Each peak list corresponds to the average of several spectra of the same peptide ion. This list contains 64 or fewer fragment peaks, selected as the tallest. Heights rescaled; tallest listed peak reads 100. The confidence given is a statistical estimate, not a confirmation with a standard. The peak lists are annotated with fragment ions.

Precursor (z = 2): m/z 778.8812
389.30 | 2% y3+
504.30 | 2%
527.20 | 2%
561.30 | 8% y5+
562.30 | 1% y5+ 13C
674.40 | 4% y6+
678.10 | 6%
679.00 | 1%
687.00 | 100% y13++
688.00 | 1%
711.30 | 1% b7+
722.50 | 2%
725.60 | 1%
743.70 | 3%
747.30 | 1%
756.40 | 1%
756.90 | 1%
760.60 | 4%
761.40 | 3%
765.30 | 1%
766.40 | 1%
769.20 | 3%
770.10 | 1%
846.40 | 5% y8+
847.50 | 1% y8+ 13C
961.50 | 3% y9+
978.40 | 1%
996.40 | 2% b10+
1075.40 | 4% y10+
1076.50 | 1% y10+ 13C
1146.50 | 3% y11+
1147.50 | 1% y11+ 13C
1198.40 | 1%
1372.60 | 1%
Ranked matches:
1. LAPEANDATLGDVDR	0.99
Molecular formula: C64H105N19O26 | Monoisotopic mass: 1555.7478 Da | Explained intensity: 77% | Bonds covered: 8 of 14 | Protein's organism: Schizosaccharomyces pombe | Order taken from the database: L1-A2, P3-E4, A8-T9, G11-D12, V13-R15

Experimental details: The sample analysed here came from Schizosaccharomyces pombe. The spectra were recorded with CID fragmentation. Fragment masses are of low resolution, good to about 0.5 m/z.